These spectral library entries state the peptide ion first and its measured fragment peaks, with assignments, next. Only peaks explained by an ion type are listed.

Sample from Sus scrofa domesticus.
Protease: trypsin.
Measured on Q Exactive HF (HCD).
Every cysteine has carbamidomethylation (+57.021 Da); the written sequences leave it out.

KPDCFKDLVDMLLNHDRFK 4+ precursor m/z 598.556
201.124 (79) = DL-CO internal
213.087 (17) = PD internal
219.080 (15) = DM-CO internal
229.119 (52) = DL internal
247.075 (21) = DM internal
328.186 (16) = DLV internal
351.688 (24) = y5(2+)
360.159 (16) = DML internal
373.117 (28) = PDC internal
446.205 (34) = b7(2+)
450.283 (45) = y3
465.251 (16) = y7(2+)
520.183 (19) = PDCF internal
521.792 (18) = y8(2+)
565.310 (39) = y4
587.310 (35) = y9(2+)
594.299 (17) = parent-NH3(4+)
594.549 (17) = parent-NH3(4+)+i
609.797 (16) = b10(2+)
636.317 (17) = y10-NH3(2+)
644.826 (42) = y10(2+)
648.280 (43) = b5
684.351 (21) = y16(3+)
694.362 (41) = y11(2+)
702.372 (64) = y5
750.906 (17) = y12(2+)
755.040 (42) = y18(3+)
776.378 (15) = b6
799.390 (24) = y6-NH3
808.415 (33) = y13(2+)
816.411 (100) = y6
891.405 (16) = b7
912.474 (27) = y7-NH3
929.494 (76) = y7
1042.577 (26) = y8
1288.648 (19) = y10
P(correct): 0.99

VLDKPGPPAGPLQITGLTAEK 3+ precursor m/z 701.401
147.113 (9) = y1
155.082 (16) = PG internal
183.150 (18) = PL-CO internal
185.165 (53) = a2
211.145 (10) = PL internal
213.160 (25) = b2
226.119 (22) = PAG internal
244.129 (24) = DK internal
258.145 (13) = y2-H2O
268.166 (6) = b5-H2O(2+)
272.160 (6) = y5-H2O(2+)
276.155 (12) = y2
323.172 (7) = GPPA internal
328.187 (10) = b3
339.203 (22) = PLQ internal
347.193 (19) = y3
354.209 (7) = b7(2+)
396.223 (6) = GPLQ internal
420.225 (20) = PGPPA internal
448.241 (30) = y4
471.767 (8) = y9-H2O(2+)
477.246 (18) = PGPPAG internal
561.324 (10) = y5
585.844 (7) = y11(2+)
605.342 (12) = y12-H2O(2+)
610.357 (8) = b6
618.346 (49) = y6
707.410 (6) = b7
719.394 (100) = y7
746.921 (21) = y15(2+)
814.467 (7) = y8-H2O
815.449 (21) = y8-NH3
823.960 (18) = y17(2+)
832.478 (73) = y8
875.501 (18) = b9
932.519 (53) = b10
942.530 (7) = y9-H2O
943.514 (35) = y9-NH3
945.521 (20) = y19(2+)
960.537 (44) = y9
1002.067 (6) = y20(2+)
1002.566 (9) = y20(2+)+i
1073.621 (17) = y10
1142.661 (14) = b12
1170.679 (11) = y11
1227.700 (12) = y12
1270.716 (8) = b13
1395.788 (6) = y14
P(correct): 0.99

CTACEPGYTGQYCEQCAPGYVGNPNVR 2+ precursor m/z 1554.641
232.075 (2) = AC internal
244.075 (2) = b2-H2O
262.086 (5) = b2
274.188 (3) = y2
290.081 (5) = CE internal
315.112 (6) = b3-H2O
318.145 (3) = PGY internal
333.123 (7) = b3
361.116 (2) = ACE internal
388.230 (2) = y3
419.193 (4) = PGYT internal
465.157 (2) = a4
468.257 (4) = y4-NH3
485.283 (44) = y4
493.154 (4) = b4
599.327 (7) = y5
604.186 (2) = b5-H2O
604.274 (6) = PGYTGQ internal
622.196 (6) = b5
656.347 (48) = y6
755.416 (21) = y7
911.338 (2) = a8
918.483 (6) = y8
939.332 (7) = b8
975.504 (6) = y9
1040.385 (4) = b9
1055.534 (4) = y10-NH3
1072.553 (100) = y10
1143.591 (22) = y11
1225.460 (2) = b11
1235.537 (4) = y22-NH3(2+)
1244.051 (14) = y22(2+)
1303.624 (15) = y12
1388.529 (3) = b12
1414.659 (3) = y13-NH3
1431.680 (11) = y13
1560.730 (8) = y14
1720.752 (12) = y15
1883.821 (11) = y16
2036.731 (2) = b17
2068.910 (11) = y18
2169.949 (9) = y19
2487.063 (8) = y22
P(correct): 0.99

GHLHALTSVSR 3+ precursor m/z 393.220
86.097 (100) = immonium L/I
110.072 (46) = immonium H
175.120 (24) = y1
195.088 (37) = b2
223.119 (25) = b4(2+)
245.122 (20) = y2-NH3
258.638 (22) = b5(2+)
262.152 (24) = y2
308.173 (21) = b3
361.220 (17) = y3
417.236 (13) = a4
445.231 (36) = b4
448.250 (51) = y4
516.268 (27) = b5
549.300 (70) = y5
662.380 (18) = y6
P(correct): 0.99

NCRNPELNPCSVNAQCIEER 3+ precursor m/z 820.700
175.119 (13) = y1
227.103 (5) = PE internal
230.096 (14) = PC-CO internal
258.091 (16) = PC internal
304.162 (19) = y2
327.113 (11) = PCS-H2O internal
345.123 (10) = PCS internal
386.162 (10) = b6(2+)
431.183 (8) = b3
433.204 (15) = y3
442.705 (6) = b7(2+)
444.193 (4) = PCSV internal
454.230 (6) = NPEL internal
491.215 (6) = b8-NH3(2+)
499.727 (5) = b8(2+)
545.226 (19) = b4
558.231 (5) = PCSVN internal
629.268 (6) = PCSVNA internal
706.320 (27) = y5
723.313 (5) = y12-NH3(2+)
731.825 (19) = y12(2+)
743.324 (8) = a6
771.321 (36) = b6
816.370 (4) = y6-H2O
817.353 (8) = y6-NH3
834.378 (27) = y6
856.411 (8) = a7
884.404 (32) = b7
905.415 (29) = y7
970.455 (14) = a8
981.421 (17) = b8-NH3
998.448 (100) = b8
1002.435 (10) = y8-NH3
1019.458 (56) = y8
1118.524 (18) = y9
1188.532 (6) = y10-NH3
1205.559 (38) = y10
1365.588 (11) = y11
1445.610 (5) = y12-NH3
1462.640 (28) = y12
P(correct): 0.99